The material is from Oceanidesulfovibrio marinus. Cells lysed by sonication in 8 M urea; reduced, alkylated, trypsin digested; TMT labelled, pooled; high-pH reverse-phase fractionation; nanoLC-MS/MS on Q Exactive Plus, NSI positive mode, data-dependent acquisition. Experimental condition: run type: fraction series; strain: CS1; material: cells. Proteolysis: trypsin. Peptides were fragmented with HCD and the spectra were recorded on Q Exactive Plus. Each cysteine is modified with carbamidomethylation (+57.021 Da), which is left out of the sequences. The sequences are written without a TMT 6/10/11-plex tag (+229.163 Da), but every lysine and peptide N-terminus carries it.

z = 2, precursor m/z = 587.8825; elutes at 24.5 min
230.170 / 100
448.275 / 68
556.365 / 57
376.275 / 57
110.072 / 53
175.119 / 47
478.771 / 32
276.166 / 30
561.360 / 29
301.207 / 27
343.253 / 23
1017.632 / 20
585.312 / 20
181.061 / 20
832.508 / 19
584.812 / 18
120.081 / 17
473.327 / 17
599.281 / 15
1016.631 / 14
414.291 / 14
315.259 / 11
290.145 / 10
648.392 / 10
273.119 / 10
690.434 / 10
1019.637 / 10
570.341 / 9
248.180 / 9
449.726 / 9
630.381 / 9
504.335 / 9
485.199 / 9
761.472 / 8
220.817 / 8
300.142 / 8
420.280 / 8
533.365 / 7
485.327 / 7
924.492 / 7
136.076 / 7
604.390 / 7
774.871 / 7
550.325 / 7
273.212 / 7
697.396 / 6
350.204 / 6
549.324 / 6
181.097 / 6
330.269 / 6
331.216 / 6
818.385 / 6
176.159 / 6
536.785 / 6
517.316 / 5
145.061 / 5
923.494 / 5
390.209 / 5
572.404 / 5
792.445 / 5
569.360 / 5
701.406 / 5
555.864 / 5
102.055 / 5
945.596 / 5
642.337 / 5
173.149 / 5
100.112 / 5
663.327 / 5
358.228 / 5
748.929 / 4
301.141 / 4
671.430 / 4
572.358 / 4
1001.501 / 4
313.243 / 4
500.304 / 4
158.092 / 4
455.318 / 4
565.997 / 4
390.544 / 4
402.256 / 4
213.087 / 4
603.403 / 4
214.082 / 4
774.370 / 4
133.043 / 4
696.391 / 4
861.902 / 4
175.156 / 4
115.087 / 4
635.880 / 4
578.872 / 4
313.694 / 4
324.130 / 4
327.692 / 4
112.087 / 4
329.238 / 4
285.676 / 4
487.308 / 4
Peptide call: IAASVQK, 0.99
Monoisotopic mass: 1173.7487 Da
Error: +1.5 ppm
Explained intensity: 24%
Bond coverage: 6 of 6
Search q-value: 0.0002
Annotated peaks:
intact tag 230.17
a1 315.26
b1 343.25
y1 376.28
b2 414.29
b3 485.33
y2-NH3 487.31
y2 504.34
b4 572.36
parent-H2O++ 578.87
y3 603.40
b5 671.43
y4 690.43
y5 761.47
y6 832.51